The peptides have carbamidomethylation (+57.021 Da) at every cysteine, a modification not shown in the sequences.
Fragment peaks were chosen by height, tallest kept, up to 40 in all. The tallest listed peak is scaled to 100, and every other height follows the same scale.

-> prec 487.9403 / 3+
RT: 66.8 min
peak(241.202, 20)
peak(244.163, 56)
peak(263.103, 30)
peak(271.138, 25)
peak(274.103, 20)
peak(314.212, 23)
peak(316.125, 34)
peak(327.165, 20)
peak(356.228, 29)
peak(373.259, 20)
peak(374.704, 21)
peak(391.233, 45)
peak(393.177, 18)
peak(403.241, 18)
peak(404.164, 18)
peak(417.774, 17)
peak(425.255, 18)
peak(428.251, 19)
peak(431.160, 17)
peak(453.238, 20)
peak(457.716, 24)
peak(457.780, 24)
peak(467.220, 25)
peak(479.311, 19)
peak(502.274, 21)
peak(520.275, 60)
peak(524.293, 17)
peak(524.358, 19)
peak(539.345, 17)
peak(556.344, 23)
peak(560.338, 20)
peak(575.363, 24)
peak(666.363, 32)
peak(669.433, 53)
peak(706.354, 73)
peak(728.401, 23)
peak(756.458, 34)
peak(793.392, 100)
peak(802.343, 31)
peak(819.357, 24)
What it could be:
1. LKNVTLSWEFPK	99%
PTMs: none | Chemical formula: C70H108N16O18 | Calculated mass: 1460.8028 Da | Precursor mass error: -2.5 ppm | Share of listed intensity explained: 43% | Bonds covered: 7 of 11 | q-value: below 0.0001 | Species: Flavobacterium johnsoniae | Precursor neutral mass: 1460.799 Da
Fragment assignments:
- y2, 244.163
- y3, 391.233
- y4, 520.275
- y5, 706.354
- y6, 793.392
- b3, 356.228
- b5, 556.344
- b6, 669.433
- b7, 756.458
- int(NVTL), 428.251

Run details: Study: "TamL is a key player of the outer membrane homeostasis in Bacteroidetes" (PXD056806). Sampled organism(s): Flavobacterium johnsoniae. Digestion protease: trypsin. The spectra were recorded on timsTOF Pro.